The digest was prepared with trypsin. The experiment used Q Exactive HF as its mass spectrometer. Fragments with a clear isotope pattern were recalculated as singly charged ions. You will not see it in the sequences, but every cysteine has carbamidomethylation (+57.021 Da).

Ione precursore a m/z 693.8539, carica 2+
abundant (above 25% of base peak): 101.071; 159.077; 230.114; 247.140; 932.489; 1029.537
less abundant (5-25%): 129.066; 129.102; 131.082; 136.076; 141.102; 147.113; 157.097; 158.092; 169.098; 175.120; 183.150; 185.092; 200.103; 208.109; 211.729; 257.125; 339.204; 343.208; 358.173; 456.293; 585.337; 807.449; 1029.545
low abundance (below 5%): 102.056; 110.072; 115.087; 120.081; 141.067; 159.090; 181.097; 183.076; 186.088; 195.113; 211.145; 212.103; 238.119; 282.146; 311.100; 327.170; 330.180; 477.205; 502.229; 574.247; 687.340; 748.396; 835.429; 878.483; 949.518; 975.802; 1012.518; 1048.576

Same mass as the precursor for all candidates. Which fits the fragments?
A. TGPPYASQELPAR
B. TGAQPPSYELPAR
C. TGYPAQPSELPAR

B
The b and y ions that match come to 5 for A, 11 for B and 5 for C.

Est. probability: 0.99
Fragment ions:
101.071,immonium Q
102.056,immonium E
129.066,GA internal
131.082,a2
136.076,immonium Y
141.067,b2-18
141.102,PA-28 internal
157.097,PS-28 internal
158.092,y1-17
159.077,b2
169.098,PA internal
175.120,y1
183.150,LP-28 internal
185.092,PS internal
195.113,PP internal
200.103,AQ internal
211.145,LP internal
212.103,b3-18
230.114,b3
257.125,GAQ internal
282.146,PPS internal
330.180,a4
343.208,y3
358.173,b4
456.293,y4
585.337,y5
687.340,PPSYEL internal
748.396,y6
835.429,y7
932.489,y8
1012.518,y9-17
1029.537,y9